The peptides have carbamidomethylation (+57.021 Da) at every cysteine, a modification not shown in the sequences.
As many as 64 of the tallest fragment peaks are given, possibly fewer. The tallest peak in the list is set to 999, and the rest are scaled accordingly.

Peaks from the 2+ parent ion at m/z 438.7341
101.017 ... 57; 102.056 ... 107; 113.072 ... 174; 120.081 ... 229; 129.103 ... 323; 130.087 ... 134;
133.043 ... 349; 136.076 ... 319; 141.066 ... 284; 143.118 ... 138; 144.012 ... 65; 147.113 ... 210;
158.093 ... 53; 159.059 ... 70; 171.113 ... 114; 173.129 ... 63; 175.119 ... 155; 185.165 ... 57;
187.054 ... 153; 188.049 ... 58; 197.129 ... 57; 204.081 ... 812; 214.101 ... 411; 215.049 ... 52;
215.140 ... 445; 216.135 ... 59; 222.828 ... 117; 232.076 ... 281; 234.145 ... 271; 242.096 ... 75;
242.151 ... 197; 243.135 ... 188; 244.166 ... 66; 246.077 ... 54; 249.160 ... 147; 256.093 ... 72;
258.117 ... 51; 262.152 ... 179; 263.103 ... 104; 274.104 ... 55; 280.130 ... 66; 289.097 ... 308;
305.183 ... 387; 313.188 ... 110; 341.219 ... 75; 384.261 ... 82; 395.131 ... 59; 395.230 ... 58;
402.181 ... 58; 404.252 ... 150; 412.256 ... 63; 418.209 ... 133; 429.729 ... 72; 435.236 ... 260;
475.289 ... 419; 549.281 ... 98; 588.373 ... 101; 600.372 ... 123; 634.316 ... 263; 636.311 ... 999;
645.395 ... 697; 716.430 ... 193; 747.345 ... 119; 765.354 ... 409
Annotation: y1-H2O (129.103), y1-NH3 (130.087), a1 (133.043), y1 (147.113), a2 (204.081), y2-H2O (216.135), b2 (232.076), y2 (234.145), internal-AGI (242.151), b3 (289.097), y3 (305.183), internal-AGIA (313.188), internal-GIAV (341.219), b4 (402.181), y4 (404.252), parent-H2O²⁺ (429.729), y5 (475.289), y6 (588.373), y7 (645.395), y8 (716.430)
Sequence: CAGIAVASK
Confidence: 99%
Runners-up: n/a
Precursor error: +0.2 ppm | Intensity explained: 43% | Protein match: 3-hydroxyacyl-CoA dehydrogenase type-2 (HSD17B10, Q99714) | Location: 91-99 | Protein's organism: Homo sapiens | Precursor neutral mass: 875.454 Da

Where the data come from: Sample source (organism): Homo sapiens. Sample details: material: bladder tissue; method: LC-MS/MS, Q Exactive HF. MS2 fragmentation method: HCD.